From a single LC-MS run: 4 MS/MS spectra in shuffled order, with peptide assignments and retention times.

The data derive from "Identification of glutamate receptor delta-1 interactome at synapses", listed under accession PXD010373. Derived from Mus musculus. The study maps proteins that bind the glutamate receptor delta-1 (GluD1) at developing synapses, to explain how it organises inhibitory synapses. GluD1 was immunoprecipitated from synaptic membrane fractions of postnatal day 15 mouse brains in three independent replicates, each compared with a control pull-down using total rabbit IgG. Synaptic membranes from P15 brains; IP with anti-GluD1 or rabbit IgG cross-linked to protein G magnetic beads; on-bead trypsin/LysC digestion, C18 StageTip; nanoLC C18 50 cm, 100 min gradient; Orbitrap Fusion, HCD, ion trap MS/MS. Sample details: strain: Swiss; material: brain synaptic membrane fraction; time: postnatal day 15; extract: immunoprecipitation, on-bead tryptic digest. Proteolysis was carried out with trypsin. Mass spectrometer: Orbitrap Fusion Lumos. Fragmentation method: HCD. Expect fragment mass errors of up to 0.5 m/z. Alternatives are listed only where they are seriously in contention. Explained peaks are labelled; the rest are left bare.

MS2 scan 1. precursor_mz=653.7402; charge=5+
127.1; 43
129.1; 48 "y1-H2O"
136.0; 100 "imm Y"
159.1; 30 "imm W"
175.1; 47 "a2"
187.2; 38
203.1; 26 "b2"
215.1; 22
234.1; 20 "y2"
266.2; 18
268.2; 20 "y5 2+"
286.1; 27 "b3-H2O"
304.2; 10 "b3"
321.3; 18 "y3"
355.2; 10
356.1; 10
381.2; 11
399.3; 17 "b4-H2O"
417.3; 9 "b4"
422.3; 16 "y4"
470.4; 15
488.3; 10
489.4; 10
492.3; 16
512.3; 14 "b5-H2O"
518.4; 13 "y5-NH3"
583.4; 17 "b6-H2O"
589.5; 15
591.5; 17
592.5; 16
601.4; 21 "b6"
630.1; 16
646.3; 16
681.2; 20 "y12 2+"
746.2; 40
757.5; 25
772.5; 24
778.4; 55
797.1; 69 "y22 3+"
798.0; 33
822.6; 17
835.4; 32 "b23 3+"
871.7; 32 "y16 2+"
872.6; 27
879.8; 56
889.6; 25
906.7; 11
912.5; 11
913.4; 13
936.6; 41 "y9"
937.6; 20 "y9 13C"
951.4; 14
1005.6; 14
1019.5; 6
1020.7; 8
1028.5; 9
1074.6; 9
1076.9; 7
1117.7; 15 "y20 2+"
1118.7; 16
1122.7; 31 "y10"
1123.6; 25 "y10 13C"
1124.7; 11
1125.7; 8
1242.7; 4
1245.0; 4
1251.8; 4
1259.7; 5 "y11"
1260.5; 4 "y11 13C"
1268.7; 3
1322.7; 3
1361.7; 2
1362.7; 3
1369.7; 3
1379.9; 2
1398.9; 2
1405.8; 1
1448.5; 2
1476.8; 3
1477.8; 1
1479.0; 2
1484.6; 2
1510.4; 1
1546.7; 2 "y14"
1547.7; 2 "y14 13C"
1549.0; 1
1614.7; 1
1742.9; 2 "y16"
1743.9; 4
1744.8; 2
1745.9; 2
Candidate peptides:
1) MATLLAYLGPPEHKPVADTHWSSLNLTSSK: 99%
tR = 66.5 min

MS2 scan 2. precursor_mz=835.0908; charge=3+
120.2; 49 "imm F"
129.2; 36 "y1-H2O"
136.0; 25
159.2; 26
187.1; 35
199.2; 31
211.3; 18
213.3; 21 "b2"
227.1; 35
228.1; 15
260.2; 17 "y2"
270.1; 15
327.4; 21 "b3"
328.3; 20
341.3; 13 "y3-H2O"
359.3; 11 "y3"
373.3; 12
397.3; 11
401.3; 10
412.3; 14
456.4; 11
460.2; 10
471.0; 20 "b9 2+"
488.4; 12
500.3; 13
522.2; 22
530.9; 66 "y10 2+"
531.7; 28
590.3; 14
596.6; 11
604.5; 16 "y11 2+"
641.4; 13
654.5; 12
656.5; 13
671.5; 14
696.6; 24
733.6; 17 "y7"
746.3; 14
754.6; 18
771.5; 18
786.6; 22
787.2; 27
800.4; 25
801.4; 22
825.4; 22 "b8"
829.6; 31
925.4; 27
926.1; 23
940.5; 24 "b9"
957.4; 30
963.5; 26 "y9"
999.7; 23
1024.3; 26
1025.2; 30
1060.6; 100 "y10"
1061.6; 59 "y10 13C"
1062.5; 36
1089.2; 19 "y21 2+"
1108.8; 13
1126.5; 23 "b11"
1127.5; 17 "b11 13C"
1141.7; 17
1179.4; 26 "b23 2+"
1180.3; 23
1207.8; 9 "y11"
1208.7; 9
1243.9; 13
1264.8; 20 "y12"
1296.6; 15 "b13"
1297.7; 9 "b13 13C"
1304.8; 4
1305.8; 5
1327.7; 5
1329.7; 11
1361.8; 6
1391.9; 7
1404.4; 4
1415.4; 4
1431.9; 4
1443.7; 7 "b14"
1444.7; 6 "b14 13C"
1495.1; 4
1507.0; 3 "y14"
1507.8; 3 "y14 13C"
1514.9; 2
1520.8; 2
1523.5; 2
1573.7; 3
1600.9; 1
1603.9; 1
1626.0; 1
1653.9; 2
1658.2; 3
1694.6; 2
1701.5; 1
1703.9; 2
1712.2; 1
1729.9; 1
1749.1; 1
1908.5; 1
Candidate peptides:
1) VINPGEQSDGELGFPETSSSLVLK: 99%
tR = 72.2 min

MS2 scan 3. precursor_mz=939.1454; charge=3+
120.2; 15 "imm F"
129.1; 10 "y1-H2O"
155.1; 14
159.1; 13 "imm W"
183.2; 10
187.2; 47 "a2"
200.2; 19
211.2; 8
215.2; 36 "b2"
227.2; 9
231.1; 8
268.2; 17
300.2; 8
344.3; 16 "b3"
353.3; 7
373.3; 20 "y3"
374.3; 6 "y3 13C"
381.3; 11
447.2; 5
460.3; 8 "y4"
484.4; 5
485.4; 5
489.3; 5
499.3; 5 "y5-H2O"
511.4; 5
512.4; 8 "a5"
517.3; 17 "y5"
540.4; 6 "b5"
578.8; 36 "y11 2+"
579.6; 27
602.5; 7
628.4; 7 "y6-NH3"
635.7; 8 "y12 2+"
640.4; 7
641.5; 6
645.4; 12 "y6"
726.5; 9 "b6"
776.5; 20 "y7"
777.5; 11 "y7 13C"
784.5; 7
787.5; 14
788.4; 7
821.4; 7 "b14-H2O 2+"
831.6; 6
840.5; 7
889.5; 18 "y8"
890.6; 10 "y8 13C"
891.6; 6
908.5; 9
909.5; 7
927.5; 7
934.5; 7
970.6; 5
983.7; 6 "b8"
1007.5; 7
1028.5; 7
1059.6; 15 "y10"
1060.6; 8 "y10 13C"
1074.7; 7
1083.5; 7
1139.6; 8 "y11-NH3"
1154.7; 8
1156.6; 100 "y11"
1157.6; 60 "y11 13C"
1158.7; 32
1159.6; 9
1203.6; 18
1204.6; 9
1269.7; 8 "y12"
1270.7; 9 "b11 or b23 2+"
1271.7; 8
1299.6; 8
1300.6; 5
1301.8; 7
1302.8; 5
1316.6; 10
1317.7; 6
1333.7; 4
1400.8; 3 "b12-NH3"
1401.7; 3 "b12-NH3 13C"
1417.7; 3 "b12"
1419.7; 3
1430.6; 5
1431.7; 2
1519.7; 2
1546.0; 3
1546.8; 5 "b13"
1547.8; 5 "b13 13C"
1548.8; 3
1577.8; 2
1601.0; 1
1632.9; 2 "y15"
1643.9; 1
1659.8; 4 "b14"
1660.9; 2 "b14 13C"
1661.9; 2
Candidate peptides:
1) TLEPVWKEEASFELPGLLMQGSPEK: 99%
tR = 90.7 min

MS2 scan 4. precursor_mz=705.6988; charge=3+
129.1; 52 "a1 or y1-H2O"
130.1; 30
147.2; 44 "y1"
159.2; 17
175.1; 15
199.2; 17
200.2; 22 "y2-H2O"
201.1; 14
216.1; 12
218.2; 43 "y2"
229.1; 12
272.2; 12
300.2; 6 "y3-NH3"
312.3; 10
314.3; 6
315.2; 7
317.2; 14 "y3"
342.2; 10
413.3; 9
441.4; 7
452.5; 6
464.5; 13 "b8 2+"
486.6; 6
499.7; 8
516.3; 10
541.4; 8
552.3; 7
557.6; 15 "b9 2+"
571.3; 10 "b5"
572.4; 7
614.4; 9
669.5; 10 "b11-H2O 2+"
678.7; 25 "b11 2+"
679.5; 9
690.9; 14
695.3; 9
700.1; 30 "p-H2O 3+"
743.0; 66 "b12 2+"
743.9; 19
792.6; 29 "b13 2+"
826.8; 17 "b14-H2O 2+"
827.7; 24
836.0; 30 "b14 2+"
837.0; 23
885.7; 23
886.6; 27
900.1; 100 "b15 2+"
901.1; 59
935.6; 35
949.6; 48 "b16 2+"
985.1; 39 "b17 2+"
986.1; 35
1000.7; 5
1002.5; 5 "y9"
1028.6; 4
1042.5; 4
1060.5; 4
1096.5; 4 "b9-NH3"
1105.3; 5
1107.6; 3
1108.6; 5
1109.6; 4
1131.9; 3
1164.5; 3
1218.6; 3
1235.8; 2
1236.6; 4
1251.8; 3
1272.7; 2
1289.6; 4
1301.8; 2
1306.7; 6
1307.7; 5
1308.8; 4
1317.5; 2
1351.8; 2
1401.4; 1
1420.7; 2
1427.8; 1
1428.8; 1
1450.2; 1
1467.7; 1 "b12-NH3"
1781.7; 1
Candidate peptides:
1) RTPSEAERWLEEVSQVAK: 99%
tR = 58.9 min